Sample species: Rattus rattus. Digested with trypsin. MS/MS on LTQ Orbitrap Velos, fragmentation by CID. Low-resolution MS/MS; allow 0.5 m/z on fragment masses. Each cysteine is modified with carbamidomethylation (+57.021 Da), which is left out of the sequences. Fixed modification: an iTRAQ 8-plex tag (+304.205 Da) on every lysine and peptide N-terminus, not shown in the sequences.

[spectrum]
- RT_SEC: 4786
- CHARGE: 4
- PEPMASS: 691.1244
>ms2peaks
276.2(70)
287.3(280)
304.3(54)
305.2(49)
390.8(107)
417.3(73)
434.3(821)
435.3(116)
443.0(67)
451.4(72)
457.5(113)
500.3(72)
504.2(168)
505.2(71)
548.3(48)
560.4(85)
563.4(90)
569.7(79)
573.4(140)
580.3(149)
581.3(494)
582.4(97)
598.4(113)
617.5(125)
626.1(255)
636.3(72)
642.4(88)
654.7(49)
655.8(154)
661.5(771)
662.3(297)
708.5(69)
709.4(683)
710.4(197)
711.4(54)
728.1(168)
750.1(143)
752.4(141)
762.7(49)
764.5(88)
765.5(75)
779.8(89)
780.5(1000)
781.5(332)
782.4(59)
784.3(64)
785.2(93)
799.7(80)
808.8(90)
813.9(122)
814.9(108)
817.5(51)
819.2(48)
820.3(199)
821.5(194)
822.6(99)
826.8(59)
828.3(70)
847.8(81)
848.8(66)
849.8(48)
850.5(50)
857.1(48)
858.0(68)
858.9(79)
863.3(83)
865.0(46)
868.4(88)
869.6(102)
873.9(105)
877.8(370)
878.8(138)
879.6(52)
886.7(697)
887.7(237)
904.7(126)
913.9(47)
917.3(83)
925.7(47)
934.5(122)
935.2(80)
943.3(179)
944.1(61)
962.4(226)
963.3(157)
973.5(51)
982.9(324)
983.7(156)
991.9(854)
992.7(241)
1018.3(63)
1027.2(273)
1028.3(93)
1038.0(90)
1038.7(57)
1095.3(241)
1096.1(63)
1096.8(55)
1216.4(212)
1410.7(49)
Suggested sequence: EFQAPIGSEEGLRLLEDLERR
Conf.: high, 99%
Bonds covered: 11 of 20
Measured neutral mass: 2760.468 Da
Residues whose order the peaks leave open: S8-E9, E10-L15, E16-D17, L18-E19
Annotation:
| m/z | ion |
|---|---|
| 780.5 | b4 |
| 991.9 | y17 2+ |
| 434.3 | b1 |
| 661.5 | y17 3+ |
| 886.7 | y15 2+ |
| 709.4 | b3 |
| 581.3 | b2 |
| 781.5 | b4 iso1 |
| 287.3 | y4 2+ |
| 1027.2 | y18 2+ |
| 1095.3 | b17 2+ |
| 1216.4 | b19 2+ |
| 710.4 | b3 iso1 |
| 943.3 | y16 2+ |
| 728.1 | y19 3+ |
| 750.1 | y12 2+ |
| 752.4 | a4 |
| 573.4 | y4 |
| 435.3 | b1 iso1 |
| 582.4 | b2 iso1 |
| 563.4 | b2-H2O |
| 858.0 | y14 2+ |
| 817.5 | y6 |